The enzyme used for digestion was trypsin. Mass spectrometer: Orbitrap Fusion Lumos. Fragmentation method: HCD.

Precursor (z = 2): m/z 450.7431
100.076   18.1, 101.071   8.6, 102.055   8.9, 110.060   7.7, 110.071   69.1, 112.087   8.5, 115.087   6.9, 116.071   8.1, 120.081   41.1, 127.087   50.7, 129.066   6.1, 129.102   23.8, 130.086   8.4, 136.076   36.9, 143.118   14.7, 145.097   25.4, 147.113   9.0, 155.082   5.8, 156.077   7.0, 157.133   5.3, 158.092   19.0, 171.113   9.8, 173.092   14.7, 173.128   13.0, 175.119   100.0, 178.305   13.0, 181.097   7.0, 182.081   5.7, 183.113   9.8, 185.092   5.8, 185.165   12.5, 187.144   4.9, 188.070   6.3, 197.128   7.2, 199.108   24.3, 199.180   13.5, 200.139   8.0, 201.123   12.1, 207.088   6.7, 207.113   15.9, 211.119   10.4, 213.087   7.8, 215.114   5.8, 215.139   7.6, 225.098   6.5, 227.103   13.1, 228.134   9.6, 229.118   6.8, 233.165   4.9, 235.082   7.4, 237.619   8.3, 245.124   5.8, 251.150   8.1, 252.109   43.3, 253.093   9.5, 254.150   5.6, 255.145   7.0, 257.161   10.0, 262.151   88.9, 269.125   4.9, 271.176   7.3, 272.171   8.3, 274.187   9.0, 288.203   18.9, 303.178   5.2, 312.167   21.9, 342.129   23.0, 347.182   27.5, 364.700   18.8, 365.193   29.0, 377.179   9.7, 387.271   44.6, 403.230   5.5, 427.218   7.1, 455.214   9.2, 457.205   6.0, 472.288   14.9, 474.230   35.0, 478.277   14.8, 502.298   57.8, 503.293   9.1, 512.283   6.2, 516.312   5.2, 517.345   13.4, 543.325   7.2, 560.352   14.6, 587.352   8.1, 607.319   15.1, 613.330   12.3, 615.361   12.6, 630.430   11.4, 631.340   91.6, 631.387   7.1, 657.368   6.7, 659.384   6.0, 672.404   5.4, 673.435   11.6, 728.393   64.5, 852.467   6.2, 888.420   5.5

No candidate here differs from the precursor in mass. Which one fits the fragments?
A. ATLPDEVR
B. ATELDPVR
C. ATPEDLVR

C. Matched b and y ion counts: 6 for A, 5 for B and 8 for C.

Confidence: very high
Peak annotations: imm(E) (102.055), imm(R-NH3) (112.087), a2 (145.097), b2-H2O (155.082), y1-NH3 (158.092), b2 (173.092), y1 (175.119), y2-NH3 (257.161), y2 (274.187), int PED (342.129), y6++ (364.700), y3 (387.271), int PEDL (455.214), y4 (502.298), y5-H2O (613.330), y5 (631.340), y6 (728.393)